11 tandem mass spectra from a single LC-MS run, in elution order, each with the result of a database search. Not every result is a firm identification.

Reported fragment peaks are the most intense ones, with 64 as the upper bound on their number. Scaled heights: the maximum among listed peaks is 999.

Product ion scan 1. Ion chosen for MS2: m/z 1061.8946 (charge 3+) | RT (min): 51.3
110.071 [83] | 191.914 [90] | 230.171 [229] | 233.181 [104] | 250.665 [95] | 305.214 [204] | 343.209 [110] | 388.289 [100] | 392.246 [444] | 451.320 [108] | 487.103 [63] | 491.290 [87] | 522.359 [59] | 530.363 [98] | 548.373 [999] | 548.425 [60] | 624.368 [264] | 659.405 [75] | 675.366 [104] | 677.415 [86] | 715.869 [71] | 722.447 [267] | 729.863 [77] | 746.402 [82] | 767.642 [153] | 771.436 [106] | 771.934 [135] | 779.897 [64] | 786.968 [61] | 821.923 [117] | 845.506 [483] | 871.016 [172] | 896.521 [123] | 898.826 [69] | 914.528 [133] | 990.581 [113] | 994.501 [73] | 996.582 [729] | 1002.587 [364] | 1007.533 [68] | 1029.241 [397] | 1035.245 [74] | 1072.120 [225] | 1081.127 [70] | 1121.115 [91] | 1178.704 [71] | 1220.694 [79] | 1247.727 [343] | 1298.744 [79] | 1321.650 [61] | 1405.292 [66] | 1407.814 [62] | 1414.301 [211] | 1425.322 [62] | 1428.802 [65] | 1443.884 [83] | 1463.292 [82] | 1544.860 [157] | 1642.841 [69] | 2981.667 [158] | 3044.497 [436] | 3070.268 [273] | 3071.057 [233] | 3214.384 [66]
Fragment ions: [(451.32, "y1"), (548.37, "y2"), (677.42, "y3"), (845.51, "y5"), (771.44, "y8 2+"), (392.25, "b1"), (675.37, "b4"), (746.40, "b5"), (1178.70, "b6"), (1642.84, "b10"), (821.92, "b10 2+"), (530.36, "y2-H2O"), (659.41, "y3-H2O"), (914.53, "y6-H3PO4"), (994.50, "y6-H2O"), (1443.88, "y8-H3PO4"), (722.45, "y8-H3PO4 2+"), (786.97, "y9-H3PO4 2+"), (871.02, "y11-H3PO4 2+"), (1247.73, "b7-H3PO4"), (624.37, "b7-H3PO4 2+"), (1544.86, "b10-H3PO4"), (1121.12, "b13-H3PO4 2+"), (1029.24, "precursor-H3PO4 3+"), (305.21, "cleaved tag"), (771.93, "y8 2+ iso1")]
Best candidate: [+304.2071]-SPGEAK[+304.2071]S[+79.9663]PAEPK[+304.2071]S[+79.9663]PAEPK[+304.2071]
How sure: almost certain
Molecular formula: C110[13C]28H229N25[15N]8O46P2; Bond coverage: 9 of 17

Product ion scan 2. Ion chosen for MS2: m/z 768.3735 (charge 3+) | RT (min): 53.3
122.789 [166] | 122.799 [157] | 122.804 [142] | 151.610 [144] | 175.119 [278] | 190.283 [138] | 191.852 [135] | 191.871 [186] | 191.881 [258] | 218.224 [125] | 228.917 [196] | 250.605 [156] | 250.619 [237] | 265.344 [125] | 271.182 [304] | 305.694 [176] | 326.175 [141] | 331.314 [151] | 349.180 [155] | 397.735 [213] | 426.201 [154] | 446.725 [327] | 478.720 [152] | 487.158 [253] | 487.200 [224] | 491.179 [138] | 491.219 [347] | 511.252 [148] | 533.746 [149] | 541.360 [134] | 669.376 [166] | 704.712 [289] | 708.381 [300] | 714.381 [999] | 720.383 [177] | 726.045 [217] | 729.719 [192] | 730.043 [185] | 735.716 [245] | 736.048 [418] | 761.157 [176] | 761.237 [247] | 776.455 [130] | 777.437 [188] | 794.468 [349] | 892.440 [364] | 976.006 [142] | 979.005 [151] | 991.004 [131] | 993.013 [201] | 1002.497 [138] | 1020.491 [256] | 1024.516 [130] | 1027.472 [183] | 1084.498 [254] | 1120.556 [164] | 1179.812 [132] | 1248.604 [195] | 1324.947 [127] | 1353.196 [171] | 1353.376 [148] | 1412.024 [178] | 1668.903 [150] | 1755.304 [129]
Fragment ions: [(175.12, "y1"), (541.36, "y4"), (271.18, "y4 2+"), (892.44, "y7"), (446.73, "y7 2+"), (1120.56, "y9"), (1027.47, "b8"), (1084.50, "b9"), (305.69, "y5-H3PO4 2+"), (794.47, "y7-H3PO4"), (397.74, "y7-H3PO4 2+"), (1020.49, "b9-CH4SO"), (1248.60, "b11-CH4SO"), (735.72, "precursor-H3PO4 3+"), (326.18, "internal EVP"), (736.05, "precursor-H3PO4 3+ iso1")]
Best candidate: [+304.2071]-SM[+15.9949]GTGDSAGVEVPSS[+79.9663]PLRR
How sure: highly likely
Molecular formula: C85[13C]7H157N26[15N]2O36PS; Bond coverage: 6 of 18

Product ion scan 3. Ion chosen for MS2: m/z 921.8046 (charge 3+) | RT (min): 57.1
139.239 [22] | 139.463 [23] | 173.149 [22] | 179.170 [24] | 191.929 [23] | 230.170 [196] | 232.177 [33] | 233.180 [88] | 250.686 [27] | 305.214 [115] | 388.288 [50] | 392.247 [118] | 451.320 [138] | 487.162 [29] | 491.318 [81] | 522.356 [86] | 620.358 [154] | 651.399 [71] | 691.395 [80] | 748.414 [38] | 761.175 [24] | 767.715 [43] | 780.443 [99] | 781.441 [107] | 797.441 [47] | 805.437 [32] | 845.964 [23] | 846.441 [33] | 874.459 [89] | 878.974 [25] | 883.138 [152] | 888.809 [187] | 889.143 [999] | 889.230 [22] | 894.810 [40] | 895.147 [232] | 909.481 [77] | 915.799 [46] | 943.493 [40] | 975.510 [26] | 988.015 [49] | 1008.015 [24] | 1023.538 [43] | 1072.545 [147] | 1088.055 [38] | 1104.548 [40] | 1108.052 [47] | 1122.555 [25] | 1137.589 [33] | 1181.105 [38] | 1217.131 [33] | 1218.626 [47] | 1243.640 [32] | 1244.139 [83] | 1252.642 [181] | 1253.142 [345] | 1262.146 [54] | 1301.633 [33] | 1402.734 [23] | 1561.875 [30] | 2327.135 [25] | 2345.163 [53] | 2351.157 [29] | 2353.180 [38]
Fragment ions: [(451.32, "y1"), (522.36, "y2"), (651.40, "y3"), (780.44, "y4"), (909.48, "y5"), (1072.55, "y6"), (1561.88, "y8"), (781.44, "y8 2+"), (845.96, "y9 2+"), (392.25, "b1"), (491.32, "b2"), (620.36, "b3"), (691.40, "b4"), (748.41, "b5"), (805.44, "b6"), (988.02, "y13-H3PO4 2+"), (1023.54, "y14-H3PO4 2+"), (1088.06, "y15-H3PO4 2+"), (1137.59, "y16-H3PO4 2+"), (874.46, "b7-H3PO4"), (975.51, "b8-H3PO4"), (1104.55, "b9-H3PO4"), (797.44, "b11-H3PO4 2+"), (878.97, "b12-H3PO4 2+"), (943.49, "b13-H3PO4 2+"), (1008.02, "b14-H3PO4 2+"), (1108.05, "b16-H3PO4 2+"), (889.14, "precursor-H3PO4 3+"), (915.80, "precursor-H2O 3+"), (305.21, "cleaved tag")]
Best candidate: [+304.2071]-SVEAGGS[+79.9663]TEGK[+304.2071]YEEEAK[+304.2071]
How sure: highly likely
Runners-up: [+304.2071]-SVEAGGST[+79.9663]EGK[+304.2071]YEEEAK[+304.2071] (less likely)
Molecular formula: C97[13C]21H191N22[15N]6O44P; Bond coverage: 14 of 16

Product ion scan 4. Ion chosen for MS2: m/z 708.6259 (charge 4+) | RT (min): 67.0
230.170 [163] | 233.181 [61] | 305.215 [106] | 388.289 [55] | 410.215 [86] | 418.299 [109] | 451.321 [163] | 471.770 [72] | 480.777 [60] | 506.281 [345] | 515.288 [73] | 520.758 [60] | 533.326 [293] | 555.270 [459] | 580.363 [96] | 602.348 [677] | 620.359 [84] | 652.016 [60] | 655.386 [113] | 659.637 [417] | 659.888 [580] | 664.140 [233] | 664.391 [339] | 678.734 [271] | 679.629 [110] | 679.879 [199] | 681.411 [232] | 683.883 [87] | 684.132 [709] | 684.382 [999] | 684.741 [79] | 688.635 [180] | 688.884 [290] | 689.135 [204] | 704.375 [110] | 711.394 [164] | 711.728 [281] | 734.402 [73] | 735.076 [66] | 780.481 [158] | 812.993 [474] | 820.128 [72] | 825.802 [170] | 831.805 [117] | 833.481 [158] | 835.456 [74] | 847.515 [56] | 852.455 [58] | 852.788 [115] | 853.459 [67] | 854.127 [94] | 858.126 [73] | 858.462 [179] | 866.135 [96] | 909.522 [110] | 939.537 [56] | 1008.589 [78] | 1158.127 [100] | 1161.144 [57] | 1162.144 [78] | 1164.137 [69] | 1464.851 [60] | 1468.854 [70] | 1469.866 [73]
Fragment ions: [(451.32, "y1"), (580.36, "y2"), (681.41, "y3"), (780.48, "y4"), (909.52, "y5"), (1008.59, "y6"), (812.99, "y9 2+"), (711.39, "y13 3+"), (418.30, "b1"), (533.33, "b2"), (520.76, "b6 2+"), (664.39, "y3-NH3"), (602.35, "b3-H3PO4"), (471.77, "b6-H3PO4 2+"), (555.27, "b7-H3PO4 2+"), (684.13, "precursor-H3PO4 4+"), (704.38, "precursor-NH3 4+"), (305.22, "cleaved tag"), (684.38, "precursor-H3PO4 4+ iso1"), (711.73, "y13 3+ iso1")]
Best candidate: [+304.2071]-LDS[+79.9663]PSRS[+79.9663]PSK[+304.2071]VEVTEK[+304.2071]
How sure: more likely than not
Runners-up: [+304.2071]-LDSPS[+79.9663]RS[+79.9663]PSK[+304.2071]VEVTEK[+304.2071] (less likely)

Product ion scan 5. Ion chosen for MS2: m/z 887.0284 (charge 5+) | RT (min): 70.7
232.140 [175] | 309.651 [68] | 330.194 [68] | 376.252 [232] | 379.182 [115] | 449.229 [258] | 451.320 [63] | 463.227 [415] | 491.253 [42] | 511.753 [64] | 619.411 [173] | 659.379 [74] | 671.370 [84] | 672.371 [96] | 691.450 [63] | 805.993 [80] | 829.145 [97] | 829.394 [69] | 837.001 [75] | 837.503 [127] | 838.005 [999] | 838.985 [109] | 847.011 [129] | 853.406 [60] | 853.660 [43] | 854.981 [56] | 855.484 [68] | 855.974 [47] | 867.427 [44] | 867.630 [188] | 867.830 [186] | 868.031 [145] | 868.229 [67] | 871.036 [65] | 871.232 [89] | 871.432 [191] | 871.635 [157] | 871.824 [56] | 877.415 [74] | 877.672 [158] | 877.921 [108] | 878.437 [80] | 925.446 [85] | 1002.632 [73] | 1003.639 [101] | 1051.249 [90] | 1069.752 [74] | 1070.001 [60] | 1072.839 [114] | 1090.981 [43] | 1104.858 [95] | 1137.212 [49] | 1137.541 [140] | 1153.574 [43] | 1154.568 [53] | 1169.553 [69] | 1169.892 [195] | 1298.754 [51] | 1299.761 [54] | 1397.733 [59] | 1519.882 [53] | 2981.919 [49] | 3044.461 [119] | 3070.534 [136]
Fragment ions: [(232.14, "y2"), (309.65, "y5 2+"), (1104.86, "y33 3+"), (1137.21, "y34 3+"), (1169.55, "y35 3+"), (379.18, "b3 2+"), (925.45, "b5"), (463.23, "b5 2+"), (511.75, "b6 2+"), (659.38, "b3-H3PO4"), (330.19, "b3-H3PO4 2+"), (867.43, "precursor-H3PO4 5+"), (867.63, "precursor-H3PO4 5+ iso1"), (867.83, "precursor-H3PO4 5+ iso2"), (868.03, "precursor-H3PO4 5+ iso3"), (1137.54, "y34 3+ iso1"), (1169.89, "y35 3+ iso1")]
Best candidate: [+304.2071]-ERS[+79.9663]PAPPPPAVFPAARPEPGEGLSSPAGGSYETGDRDDGR
How sure: about even

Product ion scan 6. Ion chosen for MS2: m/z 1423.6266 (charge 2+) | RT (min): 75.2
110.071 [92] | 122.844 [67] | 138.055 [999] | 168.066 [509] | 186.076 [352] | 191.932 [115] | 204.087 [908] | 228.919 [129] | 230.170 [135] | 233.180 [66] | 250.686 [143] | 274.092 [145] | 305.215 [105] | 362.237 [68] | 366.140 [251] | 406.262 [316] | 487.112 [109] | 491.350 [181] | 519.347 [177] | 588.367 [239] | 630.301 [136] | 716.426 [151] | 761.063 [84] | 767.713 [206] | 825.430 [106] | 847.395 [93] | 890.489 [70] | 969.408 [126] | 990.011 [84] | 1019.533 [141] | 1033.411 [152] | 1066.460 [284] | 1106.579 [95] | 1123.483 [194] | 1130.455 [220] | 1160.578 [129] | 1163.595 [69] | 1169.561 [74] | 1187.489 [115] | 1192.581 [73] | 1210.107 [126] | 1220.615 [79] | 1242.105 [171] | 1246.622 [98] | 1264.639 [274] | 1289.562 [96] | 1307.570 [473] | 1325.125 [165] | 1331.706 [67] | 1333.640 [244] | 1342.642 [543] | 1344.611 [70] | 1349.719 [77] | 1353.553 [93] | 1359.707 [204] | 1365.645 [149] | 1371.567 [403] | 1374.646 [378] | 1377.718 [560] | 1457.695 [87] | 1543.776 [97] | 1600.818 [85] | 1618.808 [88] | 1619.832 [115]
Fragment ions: [(1033.41, "y9"), (1130.46, "y10"), (1187.49, "y11"), (1371.57, "y13"), (406.26, "b1"), (519.35, "b2"), (969.41, "y9-CH4SO"), (1066.46, "y10-CH4SO"), (1123.48, "y11-CH4SO"), (1307.57, "y13-CH4SO"), (1353.55, "y13-H2O"), (588.37, "b3-H3PO4"), (716.43, "b4-H3PO4"), (890.49, "b6-H3PO4"), (1019.53, "b7-H3PO4"), (1106.58, "b8-H3PO4"), (1163.60, "b9-H3PO4"), (1264.64, "b10-H3PO4"), (1344.61, "b10-H2O"), (1377.72, "b11-H3PO4"), (1457.70, "b11-H2O"), (1618.81, "b14-H3PO4"), (1192.58, "b21-H3PO4 2+"), (1242.11, "b22-H3PO4 2+"), (491.35, "a2"), (1374.65, "precursor-H3PO4 2+"), (110.07, "imm(H)"), (305.22, "cleaved tag")]
Best candidate: [+304.2071]-TLS[+79.9663]QSSESGTLPSGPPGHTM[+15.9949]EVSC[+57.0215]
How sure: more likely than not
Runners-up: [+304.2071]-TLSQSS[+79.9663]ESGTLPSGPPGHTM[+15.9949]EVSC[+57.0215] (less likely); [+304.2071]-TLSQS[+79.9663]SESGTLPSGPPGHTM[+15.9949]EVSC[+57.0215] (less likely); [+304.2071]-TLSQSSES[+79.9663]GTLPSGPPGHTM[+15.9949]EVSC[+57.0215] (less likely)

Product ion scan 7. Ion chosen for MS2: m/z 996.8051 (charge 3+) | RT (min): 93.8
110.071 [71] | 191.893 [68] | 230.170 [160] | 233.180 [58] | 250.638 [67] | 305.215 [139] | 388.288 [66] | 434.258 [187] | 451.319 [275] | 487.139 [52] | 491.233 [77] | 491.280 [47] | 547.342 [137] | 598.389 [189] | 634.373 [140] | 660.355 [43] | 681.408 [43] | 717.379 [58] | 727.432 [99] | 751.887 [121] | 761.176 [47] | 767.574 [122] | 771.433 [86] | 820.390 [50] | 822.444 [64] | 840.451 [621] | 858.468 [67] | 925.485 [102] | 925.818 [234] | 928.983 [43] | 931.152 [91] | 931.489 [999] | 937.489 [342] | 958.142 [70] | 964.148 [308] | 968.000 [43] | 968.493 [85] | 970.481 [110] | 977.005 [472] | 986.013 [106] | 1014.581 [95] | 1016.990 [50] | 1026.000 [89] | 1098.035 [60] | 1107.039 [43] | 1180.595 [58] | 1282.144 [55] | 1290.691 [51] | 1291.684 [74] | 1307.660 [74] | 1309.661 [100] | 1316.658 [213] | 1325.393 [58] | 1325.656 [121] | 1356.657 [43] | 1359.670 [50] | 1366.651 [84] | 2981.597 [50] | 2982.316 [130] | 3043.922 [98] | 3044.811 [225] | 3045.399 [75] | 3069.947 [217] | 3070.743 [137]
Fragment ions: [(451.32, "y1"), (598.39, "y2"), (727.43, "y3"), (1014.58, "y6"), (1290.69, "y8"), (1026.00, "y14 2+"), (434.26, "b1"), (547.34, "b2"), (634.37, "b3"), (771.43, "b4"), (977.01, "y14-H3PO4 2+"), (1016.99, "y14-H2O 2+"), (840.45, "b5-H3PO4"), (660.36, "b9-H3PO4 2+"), (717.38, "b10-H3PO4 2+"), (964.15, "precursor-H3PO4 3+"), (110.07, "imm(H)"), (305.22, "cleaved tag"), (1291.68, "y8 iso1")]
Best candidate: [+304.2071]-ELSHS[+79.9663]PPRENS[+79.9663]FESSLEFK[+304.2071]
How sure: almost certain
Molecular formula: C113[13C]14H198N28[15N]4O46P2; Bond coverage: 10 of 18

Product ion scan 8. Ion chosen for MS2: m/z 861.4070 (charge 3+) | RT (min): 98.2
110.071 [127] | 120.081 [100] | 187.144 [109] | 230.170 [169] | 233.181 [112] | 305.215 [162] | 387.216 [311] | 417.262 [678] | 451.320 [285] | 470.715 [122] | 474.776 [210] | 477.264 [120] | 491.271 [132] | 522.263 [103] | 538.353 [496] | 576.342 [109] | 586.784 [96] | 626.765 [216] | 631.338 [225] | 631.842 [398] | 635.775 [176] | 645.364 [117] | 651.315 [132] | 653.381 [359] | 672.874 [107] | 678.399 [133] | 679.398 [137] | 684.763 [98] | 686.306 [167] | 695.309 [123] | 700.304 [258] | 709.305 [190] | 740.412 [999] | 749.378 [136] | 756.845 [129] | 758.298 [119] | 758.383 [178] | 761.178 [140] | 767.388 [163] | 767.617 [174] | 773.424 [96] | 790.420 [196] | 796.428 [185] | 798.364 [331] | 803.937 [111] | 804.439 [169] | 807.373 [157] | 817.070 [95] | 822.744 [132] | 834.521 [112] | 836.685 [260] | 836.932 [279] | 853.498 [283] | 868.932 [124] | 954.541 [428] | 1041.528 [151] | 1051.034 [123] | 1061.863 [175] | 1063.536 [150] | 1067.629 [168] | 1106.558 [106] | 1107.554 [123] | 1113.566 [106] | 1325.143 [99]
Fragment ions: [(451.32, "y1"), (538.35, "y2"), (653.38, "y3"), (740.41, "y4"), (853.50, "y5"), (954.54, "y6"), (1067.63, "y7"), (576.34, "b2"), (684.76, "b8 2+"), (758.30, "b9 2+"), (645.36, "b3-H3PO4"), (773.42, "b4-H3PO4"), (387.22, "b4-H3PO4 2+"), (470.72, "b5-H3PO4 2+"), (635.78, "b8-H3PO4 2+"), (709.31, "b9-H3PO4 2+"), (120.08, "imm(F)"), (305.22, "cleaved tag")]
Best candidate: [+304.2071]-RDS[+79.9663]QS[+79.9663]SNEFLTISDSK[+304.2071]
How sure: highly likely
Molecular formula: C90[13C]14H172N24[15N]4O43P2; Bond coverage: 9 of 15

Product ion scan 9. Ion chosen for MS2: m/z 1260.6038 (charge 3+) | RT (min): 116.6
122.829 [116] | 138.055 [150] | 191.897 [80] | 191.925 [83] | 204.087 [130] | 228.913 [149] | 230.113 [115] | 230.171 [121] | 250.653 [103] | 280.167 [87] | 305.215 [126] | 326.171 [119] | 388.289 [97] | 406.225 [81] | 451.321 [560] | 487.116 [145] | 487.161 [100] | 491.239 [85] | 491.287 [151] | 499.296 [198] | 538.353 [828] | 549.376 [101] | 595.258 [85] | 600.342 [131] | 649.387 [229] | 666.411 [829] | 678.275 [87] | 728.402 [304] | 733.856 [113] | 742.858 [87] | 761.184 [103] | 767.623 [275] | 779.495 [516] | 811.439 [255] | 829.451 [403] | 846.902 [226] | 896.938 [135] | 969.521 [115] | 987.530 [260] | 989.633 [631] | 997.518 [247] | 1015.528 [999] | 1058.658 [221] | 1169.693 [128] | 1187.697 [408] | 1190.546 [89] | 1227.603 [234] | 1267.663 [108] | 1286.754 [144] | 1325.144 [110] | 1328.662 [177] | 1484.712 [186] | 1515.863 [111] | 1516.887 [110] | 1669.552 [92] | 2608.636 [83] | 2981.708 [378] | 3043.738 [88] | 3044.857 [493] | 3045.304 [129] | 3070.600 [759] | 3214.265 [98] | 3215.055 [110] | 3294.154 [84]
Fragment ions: [(451.32, "y1"), (538.35, "y2"), (666.41, "y3"), (779.50, "y4"), (989.63, "y6"), (499.30, "b2"), (600.34, "b3"), (728.40, "b4"), (829.45, "b5"), (1015.53, "b6"), (1227.60, "b8"), (1328.66, "b9"), (649.39, "y3-NH3"), (1058.66, "y7-H3PO4"), (1187.70, "y8-H3PO4"), (1267.66, "y8-H2O"), (1515.86, "y11-H3PO4"), (811.44, "b5-H2O"), (406.23, "b5-H2O 2+"), (997.52, "b6-H2O"), (1484.71, "b11-H3PO4"), (742.86, "b11-H3PO4 2+"), (987.53, "a6"), (230.11, "internal TQ"), (326.17, "internal PEV"), (305.22, "cleaved tag")]
Best candidate: [+304.2071]-GHTQTWPDTSS[+79.9663]PEVMQTQVES[+79.9663]PLLQSK[+304.2071]
How sure: more likely than not
Runners-up: [+304.2071]-GHTQTWPDTS[+79.9663]SPEVMQTQVES[+79.9663]PLLQSK[+304.2071] (less likely)

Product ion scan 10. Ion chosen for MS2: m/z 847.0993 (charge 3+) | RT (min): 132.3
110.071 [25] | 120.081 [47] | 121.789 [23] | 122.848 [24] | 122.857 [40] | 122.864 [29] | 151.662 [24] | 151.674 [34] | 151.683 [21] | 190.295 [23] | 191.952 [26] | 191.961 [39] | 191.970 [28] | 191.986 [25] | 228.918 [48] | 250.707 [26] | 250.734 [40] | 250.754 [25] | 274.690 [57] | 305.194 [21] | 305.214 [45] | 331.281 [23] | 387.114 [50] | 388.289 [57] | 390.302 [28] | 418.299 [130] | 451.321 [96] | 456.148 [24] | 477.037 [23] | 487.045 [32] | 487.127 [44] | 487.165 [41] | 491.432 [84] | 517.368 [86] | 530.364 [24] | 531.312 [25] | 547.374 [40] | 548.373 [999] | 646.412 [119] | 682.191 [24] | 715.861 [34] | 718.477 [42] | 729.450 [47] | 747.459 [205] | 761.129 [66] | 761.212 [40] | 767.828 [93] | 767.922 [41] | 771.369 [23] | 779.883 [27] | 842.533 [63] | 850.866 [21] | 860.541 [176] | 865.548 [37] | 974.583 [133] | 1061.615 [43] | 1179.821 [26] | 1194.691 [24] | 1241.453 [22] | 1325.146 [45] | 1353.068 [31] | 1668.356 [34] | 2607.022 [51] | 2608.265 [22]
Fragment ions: [(451.32, "y1"), (548.37, "y2"), (274.69, "y2 2+"), (718.48, "y4"), (865.55, "y5"), (418.30, "b1"), (517.37, "b2"), (646.41, "b3"), (747.46, "b4"), (860.54, "b5"), (974.58, "b6"), (1061.62, "b7"), (530.36, "y2-H2O"), (729.45, "b4-H2O"), (842.53, "b5-H2O"), (390.30, "a1"), (120.08, "imm(F)"), (305.21, "cleaved tag")]
Best candidate: [+304.2071]-IVETINSDSDS[+79.9663]EFGIPK[+304.2071]
How sure: about even
Runners-up: [+304.2071]-IVETINSDS[+79.9663]DSEFGIPK[+304.2071] (about even)

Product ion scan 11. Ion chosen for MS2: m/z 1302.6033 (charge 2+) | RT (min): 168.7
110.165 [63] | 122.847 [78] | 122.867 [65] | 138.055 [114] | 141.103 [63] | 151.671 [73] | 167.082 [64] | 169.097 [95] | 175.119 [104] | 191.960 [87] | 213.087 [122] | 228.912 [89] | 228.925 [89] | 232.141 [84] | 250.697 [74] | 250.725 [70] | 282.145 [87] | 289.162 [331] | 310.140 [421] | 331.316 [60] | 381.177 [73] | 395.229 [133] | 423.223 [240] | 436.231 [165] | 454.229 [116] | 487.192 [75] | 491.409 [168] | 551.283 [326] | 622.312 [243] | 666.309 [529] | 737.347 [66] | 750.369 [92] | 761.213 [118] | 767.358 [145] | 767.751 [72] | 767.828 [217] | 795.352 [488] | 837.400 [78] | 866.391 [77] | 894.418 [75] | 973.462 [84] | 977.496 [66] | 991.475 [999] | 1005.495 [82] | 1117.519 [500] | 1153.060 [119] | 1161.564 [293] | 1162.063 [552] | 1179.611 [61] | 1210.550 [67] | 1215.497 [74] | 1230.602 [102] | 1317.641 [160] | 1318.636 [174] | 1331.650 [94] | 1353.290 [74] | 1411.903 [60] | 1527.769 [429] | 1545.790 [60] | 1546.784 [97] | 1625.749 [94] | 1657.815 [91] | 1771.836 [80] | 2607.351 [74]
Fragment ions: [(175.12, "y1"), (232.14, "y2"), (289.16, "y3"), (436.23, "y4"), (622.31, "y5"), (750.37, "y6"), (837.40, "y7"), (894.42, "y8"), (991.48, "y9"), (1215.50, "y11"), (1625.75, "y15"), (1210.55, "y22 2+"), (282.15, "b3"), (973.46, "y9-H2O"), (1117.52, "y11-H3PO4"), (1230.60, "y12-H3PO4"), (1317.64, "y13-H3PO4"), (1527.77, "y15-H3PO4"), (1771.84, "y17-H3PO4"), (1161.56, "y22-H3PO4 2+"), (167.08, "b2-H2O"), (141.10, "internal AP-CO"), (169.10, "internal AP"), (213.09, "internal PD"), (310.14, "internal PPD"), (381.18, "internal APPD"), (423.22, "internal PPDL"), (454.23, "internal PDLQ"), (551.28, "internal PPDLQ"), (666.31, "internal PPDLQD"), (1162.06, "y22-H3PO4 2+ iso1"), (1318.64, "y13-H3PO4 iso1")]
Best candidate: [+42.0106]-AAPPDLQDEPLSLGS[+79.9663]PGSQWFGGR
How sure: almost certain
Molecular formula: C112H167N30O40P; Bond coverage: 13 of 23

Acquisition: The sample was prepared from Mus musculus. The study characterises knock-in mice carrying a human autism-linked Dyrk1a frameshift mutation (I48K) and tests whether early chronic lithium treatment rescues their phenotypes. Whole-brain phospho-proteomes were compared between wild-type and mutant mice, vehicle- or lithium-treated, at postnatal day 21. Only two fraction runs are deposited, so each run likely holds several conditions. Conditions of this sample: material: whole brain; time: postnatal day 21; extract: phosphopeptide immunoaffinity enrichment. The proteins underwent trypsin digestion. Note that the data were acquired on Orbitrap Fusion with HCD fragmentation.